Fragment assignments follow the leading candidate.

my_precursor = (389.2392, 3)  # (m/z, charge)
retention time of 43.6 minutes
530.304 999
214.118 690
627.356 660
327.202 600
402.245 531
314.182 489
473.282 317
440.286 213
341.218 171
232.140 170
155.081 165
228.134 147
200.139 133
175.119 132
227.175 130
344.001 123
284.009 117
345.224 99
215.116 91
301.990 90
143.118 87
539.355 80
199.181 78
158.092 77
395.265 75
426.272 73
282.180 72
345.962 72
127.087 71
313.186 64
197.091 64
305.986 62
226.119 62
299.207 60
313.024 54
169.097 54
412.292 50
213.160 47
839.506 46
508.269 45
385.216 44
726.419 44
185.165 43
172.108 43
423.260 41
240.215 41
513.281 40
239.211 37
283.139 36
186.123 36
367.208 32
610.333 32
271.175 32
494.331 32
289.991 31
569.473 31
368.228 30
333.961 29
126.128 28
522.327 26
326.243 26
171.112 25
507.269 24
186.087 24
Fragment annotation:
mz,ion
175.119,y1
232.140,y2
345.224,y3
402.245,y4
473.282,y5
530.304,y6
627.356,y7
314.182,y7++
726.419,y8
839.506,y9
214.118,b2
327.202,b3
440.286,b4
539.355,b5
158.092,y1-NH3
215.116,y2-NH3
385.216,y4-NH3
513.281,y6-NH3
610.333,y7-NH3
197.091,b2-NH3
423.260,b4-NH3
522.327,b5-NH3
186.123,a2
299.207,a3
412.292,a4
127.087,internal PG-CO
143.118,internal GL-CO
155.081,internal PG
171.112,internal GL
185.165,internal LV-CO
186.087,internal GAG
199.181,internal IL-CO
200.139,internal NI-CO
213.160,internal LV
226.119,internal PGA
227.175,internal IL
228.134,internal NI
283.139,internal PGAG
326.243,internal ILV
341.218,internal NIL
Top hit: VNILVPGAGLGR - 0.99
Chemical formula: C52H92N16O14 | Calculated monoisotopic mass: 1164.6979 Da | Mass error: -1.8 ppm | Bonds covered: 10 of 11 | Precursor neutral mass: 1164.696 Da

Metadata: Material from Homo sapiens was analysed. For digestion, trypsin was used. The technique used to fragment the peptides was HCD.